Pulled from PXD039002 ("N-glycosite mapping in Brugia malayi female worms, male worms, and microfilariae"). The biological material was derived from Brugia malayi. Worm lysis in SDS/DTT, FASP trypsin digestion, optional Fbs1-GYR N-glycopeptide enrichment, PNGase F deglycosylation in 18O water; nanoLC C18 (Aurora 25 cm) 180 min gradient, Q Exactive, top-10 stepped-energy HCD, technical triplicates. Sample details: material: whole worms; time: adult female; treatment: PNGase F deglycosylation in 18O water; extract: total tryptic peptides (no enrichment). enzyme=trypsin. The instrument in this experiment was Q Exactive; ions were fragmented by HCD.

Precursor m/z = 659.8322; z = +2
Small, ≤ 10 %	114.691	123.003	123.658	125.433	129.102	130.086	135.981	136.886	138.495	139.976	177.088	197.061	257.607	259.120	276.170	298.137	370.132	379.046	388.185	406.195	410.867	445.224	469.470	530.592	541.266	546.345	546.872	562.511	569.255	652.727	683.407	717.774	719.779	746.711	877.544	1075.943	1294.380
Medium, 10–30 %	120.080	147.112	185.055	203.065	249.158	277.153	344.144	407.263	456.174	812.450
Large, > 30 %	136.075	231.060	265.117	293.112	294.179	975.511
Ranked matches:
#1 DDIYEYIIFK (prob. 0.99)
Chemical formula: C64H91N11O19
Monoisotopic mass: 1317.6493 Da
Precursor error: +0.4 ppm
Bond coverage: 7 of 9
Measured neutral mass: 1317.650 Da
Order not shown by the fragments: Y6-I7
Peak labels: 147.112 y1 | 294.179 y2 | 407.263 y3 | 683.407 y5 | 812.450 y6 | 975.511 y7 | 231.060 b2 | 344.144 b3 | 129.102 y1-H2O | 130.086 y1-NH3 | 276.170 y2-H2O | 277.153 y2-NH3 | 203.065 a2 | 265.117 int(YE-CO) | 293.112 int(YE) | 388.185 int(IYE-H2O) | 406.195 int(IYE) | 456.174 int(YEY) | 569.255 int(IYEY) | 120.080 immonium F | 136.075 immonium Y